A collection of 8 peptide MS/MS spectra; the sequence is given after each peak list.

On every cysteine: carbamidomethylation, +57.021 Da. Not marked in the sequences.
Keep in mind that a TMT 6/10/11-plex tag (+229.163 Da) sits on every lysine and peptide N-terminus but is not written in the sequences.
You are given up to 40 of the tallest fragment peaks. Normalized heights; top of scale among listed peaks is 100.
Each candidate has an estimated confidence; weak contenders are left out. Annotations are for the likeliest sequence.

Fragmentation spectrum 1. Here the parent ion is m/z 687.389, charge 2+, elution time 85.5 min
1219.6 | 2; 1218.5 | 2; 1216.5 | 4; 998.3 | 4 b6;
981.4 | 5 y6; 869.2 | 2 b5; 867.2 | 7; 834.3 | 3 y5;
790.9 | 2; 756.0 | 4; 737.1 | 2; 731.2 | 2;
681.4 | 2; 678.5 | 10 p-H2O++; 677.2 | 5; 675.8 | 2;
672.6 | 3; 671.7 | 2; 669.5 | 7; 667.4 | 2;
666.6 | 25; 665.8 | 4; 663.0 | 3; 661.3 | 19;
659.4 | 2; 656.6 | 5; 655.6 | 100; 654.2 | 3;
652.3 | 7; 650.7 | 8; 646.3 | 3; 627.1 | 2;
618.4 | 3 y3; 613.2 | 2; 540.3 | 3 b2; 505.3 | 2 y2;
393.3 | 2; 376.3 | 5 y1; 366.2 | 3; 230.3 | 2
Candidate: YFSELEK
Est. probability: 0.90

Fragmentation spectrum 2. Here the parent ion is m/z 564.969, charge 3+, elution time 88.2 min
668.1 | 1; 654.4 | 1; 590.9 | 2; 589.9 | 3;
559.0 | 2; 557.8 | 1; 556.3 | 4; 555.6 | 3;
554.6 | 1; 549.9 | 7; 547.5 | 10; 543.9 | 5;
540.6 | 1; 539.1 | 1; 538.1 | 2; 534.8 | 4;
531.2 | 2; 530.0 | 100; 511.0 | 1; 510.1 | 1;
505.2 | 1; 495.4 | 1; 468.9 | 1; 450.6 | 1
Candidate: TLDFYGVELHGGR
Est. probability: 0.90

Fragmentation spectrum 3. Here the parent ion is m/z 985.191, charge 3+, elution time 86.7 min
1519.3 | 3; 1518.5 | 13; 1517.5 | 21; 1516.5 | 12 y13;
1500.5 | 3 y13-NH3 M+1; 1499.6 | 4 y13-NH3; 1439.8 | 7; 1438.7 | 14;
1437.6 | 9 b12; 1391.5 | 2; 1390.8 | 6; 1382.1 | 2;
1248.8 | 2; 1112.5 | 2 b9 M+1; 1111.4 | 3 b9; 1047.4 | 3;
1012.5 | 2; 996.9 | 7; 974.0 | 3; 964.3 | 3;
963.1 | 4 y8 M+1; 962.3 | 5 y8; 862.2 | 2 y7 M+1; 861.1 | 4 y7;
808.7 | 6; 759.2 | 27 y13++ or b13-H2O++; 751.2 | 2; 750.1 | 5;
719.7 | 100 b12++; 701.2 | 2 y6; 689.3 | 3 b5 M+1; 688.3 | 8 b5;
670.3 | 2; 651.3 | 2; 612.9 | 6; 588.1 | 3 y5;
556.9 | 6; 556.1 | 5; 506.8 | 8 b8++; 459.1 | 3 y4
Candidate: STQAAPQVVLNVPETQVTCLENGLR
Est. probability: 0.90

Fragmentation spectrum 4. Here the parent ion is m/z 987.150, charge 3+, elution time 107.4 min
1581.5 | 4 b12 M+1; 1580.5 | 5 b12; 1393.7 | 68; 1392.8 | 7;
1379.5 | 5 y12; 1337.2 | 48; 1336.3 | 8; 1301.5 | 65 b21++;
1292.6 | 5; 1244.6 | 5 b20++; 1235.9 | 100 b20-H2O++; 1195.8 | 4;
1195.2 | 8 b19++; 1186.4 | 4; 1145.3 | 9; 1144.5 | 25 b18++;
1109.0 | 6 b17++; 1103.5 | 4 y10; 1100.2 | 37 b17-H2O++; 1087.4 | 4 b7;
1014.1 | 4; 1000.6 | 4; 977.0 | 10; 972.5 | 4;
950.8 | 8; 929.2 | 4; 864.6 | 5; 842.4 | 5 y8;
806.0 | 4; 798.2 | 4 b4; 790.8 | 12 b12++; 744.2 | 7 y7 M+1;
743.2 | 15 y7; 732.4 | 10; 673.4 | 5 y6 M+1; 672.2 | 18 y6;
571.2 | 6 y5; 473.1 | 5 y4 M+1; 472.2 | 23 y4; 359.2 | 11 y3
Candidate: YNYQSDSSGSYVFECTVATVLALR
Est. probability: 0.99

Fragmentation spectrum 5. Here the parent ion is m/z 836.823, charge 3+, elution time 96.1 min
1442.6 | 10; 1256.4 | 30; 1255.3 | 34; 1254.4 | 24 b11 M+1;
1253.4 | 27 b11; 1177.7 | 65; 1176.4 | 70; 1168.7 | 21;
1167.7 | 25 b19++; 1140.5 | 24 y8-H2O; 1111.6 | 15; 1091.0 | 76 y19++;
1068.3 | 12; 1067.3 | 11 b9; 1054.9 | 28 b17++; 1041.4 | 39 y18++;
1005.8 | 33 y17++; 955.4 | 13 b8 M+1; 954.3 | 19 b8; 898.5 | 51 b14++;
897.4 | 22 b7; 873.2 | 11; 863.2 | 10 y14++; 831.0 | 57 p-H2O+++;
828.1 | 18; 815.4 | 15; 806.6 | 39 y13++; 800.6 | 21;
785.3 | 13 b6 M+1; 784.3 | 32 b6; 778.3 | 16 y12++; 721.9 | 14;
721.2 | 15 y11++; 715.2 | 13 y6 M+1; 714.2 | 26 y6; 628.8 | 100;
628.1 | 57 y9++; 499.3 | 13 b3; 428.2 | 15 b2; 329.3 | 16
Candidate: VVAGNNIGIGEPSKPSELLR
Est. probability: 0.99

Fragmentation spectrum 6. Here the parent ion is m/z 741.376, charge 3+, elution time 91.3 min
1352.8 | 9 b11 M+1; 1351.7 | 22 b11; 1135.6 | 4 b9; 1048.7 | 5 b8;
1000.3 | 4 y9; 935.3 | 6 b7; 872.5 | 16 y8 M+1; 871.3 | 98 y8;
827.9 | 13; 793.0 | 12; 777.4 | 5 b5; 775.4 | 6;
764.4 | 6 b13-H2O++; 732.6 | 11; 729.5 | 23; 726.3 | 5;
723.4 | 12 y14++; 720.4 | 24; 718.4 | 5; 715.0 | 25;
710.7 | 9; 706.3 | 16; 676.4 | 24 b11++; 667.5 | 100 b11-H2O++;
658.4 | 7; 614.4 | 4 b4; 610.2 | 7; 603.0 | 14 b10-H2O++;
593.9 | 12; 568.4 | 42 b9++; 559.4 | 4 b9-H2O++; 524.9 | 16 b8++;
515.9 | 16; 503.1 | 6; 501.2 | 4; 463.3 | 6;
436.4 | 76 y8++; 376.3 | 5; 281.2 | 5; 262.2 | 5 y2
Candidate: SALLYGTLSSEPPQDGDSR
Est. probability: 0.99

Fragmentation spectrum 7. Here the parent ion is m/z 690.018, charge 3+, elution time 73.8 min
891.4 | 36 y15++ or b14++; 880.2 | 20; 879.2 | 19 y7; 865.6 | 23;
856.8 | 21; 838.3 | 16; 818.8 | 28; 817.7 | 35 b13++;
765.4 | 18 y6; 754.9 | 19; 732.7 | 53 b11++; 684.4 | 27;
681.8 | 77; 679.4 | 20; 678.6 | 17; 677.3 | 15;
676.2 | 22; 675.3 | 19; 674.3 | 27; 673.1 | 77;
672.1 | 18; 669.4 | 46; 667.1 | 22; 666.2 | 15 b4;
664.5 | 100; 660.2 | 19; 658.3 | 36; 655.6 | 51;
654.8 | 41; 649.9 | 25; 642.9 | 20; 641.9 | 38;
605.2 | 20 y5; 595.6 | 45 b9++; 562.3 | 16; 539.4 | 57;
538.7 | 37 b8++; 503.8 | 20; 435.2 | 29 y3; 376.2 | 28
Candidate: GYESPEIALNCGIM(ox)LR
Est. probability: 0.90

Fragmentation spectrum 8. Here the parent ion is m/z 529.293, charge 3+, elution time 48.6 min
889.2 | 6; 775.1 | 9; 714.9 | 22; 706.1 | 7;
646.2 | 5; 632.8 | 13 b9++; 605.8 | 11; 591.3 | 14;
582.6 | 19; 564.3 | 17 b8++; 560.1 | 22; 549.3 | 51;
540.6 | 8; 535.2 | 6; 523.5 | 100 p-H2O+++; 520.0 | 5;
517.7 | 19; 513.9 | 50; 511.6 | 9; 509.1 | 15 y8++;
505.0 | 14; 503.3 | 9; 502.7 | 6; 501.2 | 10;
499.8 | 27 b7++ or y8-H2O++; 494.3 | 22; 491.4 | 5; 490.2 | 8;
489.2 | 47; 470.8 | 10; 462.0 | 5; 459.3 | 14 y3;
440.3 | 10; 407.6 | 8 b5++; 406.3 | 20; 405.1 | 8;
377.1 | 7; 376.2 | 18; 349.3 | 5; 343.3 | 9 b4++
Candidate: AIRDEAIEHFR
Est. probability: 0.98

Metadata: The sample comes from Mus musculus. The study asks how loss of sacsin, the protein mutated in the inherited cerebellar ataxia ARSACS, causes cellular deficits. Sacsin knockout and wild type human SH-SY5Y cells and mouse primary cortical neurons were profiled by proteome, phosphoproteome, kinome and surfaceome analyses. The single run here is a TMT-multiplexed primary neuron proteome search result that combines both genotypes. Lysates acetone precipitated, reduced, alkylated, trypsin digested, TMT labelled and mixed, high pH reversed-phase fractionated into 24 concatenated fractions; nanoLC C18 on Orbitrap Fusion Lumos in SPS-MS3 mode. Digested with trypsin. Fragmentation was done with CID. MS2 resolution: low (0.5 m/z tolerance).